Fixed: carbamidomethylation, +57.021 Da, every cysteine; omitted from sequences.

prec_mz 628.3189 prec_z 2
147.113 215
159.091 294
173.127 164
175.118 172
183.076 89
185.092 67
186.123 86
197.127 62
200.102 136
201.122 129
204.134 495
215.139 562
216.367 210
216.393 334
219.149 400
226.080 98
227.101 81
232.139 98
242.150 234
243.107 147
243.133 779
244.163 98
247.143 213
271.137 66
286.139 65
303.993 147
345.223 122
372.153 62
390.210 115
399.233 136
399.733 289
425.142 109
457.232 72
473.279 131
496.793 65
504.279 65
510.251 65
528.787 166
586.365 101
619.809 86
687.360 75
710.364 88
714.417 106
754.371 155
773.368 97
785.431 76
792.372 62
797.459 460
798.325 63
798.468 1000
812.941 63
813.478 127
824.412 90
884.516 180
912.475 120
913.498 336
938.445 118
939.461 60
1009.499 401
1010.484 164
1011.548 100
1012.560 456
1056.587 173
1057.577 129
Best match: VFANNSLSFEK [0.90]
Modified residues: none; Molecular formula: C57H86N14O18; Monoisotopic mass: 1254.6245 Da; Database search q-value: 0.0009; Observed mass: 1254.623 Da; Residues whose order the peaks leave open: V1-F2, S6-L7, S8-E10
Fragment assignments:
147.113 215 "y1"
159.091 294 "n/a"
173.127 164 "n/a"
175.118 172 "n/a"
183.076 89 "n/a"
185.092 67 "n/a"
186.123 86 "n/a"
197.127 62 "n/a"
200.102 136 "n/a"
201.122 129 "n/a"
204.134 495 "n/a"
215.139 562 "n/a"
216.367 210 "n/a"
216.393 334 "n/a"
219.149 400 "a2"
226.080 98 "n/a"
227.101 81 "n/a"
232.139 98 "n/a"
242.150 234 "n/a"
243.107 147 "n/a"
243.133 779 "n/a"
244.163 98 "n/a"
247.143 213 "b2"
271.137 66 "n/a"
286.139 65 "n/a"
303.993 147 "n/a"
345.223 122 "n/a"
372.153 62 "n/a"
390.210 115 "n/a"
399.233 136 "n/a"
399.733 289 "n/a"
425.142 109 "n/a"
457.232 72 "n/a"
473.279 131 "n/a"
496.793 65 "n/a"
504.279 65 "n/a"
510.251 65 "y4"
528.787 166 "n/a"
586.365 101 "n/a"
619.809 86 "parent-NH3(2+)"
687.360 75 "n/a"
710.364 88 "y6"
714.417 106 "n/a"
754.371 155 "n/a"
773.368 97 "n/a"
785.431 76 "n/a"
792.372 62 "n/a"
797.459 460 "n/a"
798.325 63 "n/a"
798.468 1000 "n/a"
812.941 63 "n/a"
813.478 127 "n/a"
824.412 90 "y7"
884.516 180 "n/a"
912.475 120 "n/a"
913.498 336 "n/a"
938.445 118 "y8"
939.461 60 "n/a"
1009.499 401 "y9"
1010.484 164 "n/a"
1011.548 100 "n/a"
1012.560 456 "n/a"
1056.587 173 "n/a"
1057.577 129 "n/a"
Apparently also in the isolation window: LEVDPNIQAVR [z=2] - y1 at 175.12, b2 at 243.13, y3 at 345.22, y4 at 473.28, y5 at 586.37, y7 at 797.46, y9 at 1011.55

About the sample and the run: Derived from Bos taurus. Conditions of this sample: material: hypothalamic arcuate nucleus. The protease used was trypsin. Fragmentation by HCD; spectra measured on Q Exactive HF.